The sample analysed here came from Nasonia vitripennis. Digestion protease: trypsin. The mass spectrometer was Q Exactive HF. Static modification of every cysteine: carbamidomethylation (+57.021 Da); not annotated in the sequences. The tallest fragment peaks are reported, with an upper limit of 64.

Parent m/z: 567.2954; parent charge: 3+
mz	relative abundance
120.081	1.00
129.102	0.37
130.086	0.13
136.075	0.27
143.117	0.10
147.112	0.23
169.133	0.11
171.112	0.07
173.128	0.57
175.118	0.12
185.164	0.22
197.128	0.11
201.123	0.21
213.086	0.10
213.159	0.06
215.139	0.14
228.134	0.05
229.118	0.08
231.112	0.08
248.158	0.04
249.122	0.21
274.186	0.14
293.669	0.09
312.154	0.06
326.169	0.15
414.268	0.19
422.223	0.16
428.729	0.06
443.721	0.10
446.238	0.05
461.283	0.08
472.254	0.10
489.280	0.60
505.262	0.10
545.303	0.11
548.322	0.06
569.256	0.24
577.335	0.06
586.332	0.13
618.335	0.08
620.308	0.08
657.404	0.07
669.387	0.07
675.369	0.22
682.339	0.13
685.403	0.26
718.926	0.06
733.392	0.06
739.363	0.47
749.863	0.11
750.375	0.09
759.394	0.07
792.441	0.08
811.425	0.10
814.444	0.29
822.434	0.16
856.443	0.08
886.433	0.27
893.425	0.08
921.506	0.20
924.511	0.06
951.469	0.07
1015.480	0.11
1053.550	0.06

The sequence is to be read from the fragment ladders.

The neutral mass of the precursor (m/z 567.2954, 3+) is 1698.864 Da.

Stepping through the y ions from the C-terminus, beginning from water plus a proton (19.018):
y1 147.112: +128.094 = K
y2 248.158: +101.046 = T
y4 422.223: +174.065 = a mass that would fit S + S
y5 569.256: +147.033 = M(+15.99)
y6 682.339: +113.083 = L/I
y7 739.363: +57.024 = G
y8 886.433: +147.070 = F
y9 1015.480: +129.047 = E
Beyond the last y ion, up to the whole peptide (MH+): 684.39 = a gap, left open

Start at 1.007 (a proton) and follow the b series from the N-terminus:
b ion 489.280: +488.273 = a gap, left open
b ion 586.332: +97.052 = P
b ion 685.403: +99.071 = V
b ion 814.444: +129.041 = E

Combined: [488.273 Da]PVEFGLM[+15.9949][174.065 Da]TK. These steps give only the mass of each gap. L = Leu or Ile.

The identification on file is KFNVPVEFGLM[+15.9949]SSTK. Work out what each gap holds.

KFNV accounts for the 488.273 gap (calc. 488.275).
SS accounts for the 174.065 gap (calc. 174.064).
Its calculated mass is 1698.865 Da, and the precursor gives 1698.864.

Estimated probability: 99%
Annotation: Imm-F 120.081, b4+ 489.280, y7+ 739.363, y1-H2O+ 129.102, b7+ 814.444, y8+ 886.433, b6+ 685.403, y5+ 569.256, y1+ 147.112, y7-CH4SO+ 675.369, internal VE-CO 201.123, y4+ 422.223, y8-CH4SO+ 822.434, internal PVE 326.169, b5+ 586.332, y6+ 682.339, y1-NH3+ 130.086, y9+ 1015.480, internal VP 197.128, internal VP-CO 169.133, y5-CH4SO+ 505.262, y8++ 443.721, internal GL-CO 143.117, b4-NH3+ 472.254, b5++ 293.669, a4+ 461.283, internal VE 229.118, a6+ 657.404, y9-CH4SO+ 951.469, internal GL 171.112, y2+ 248.158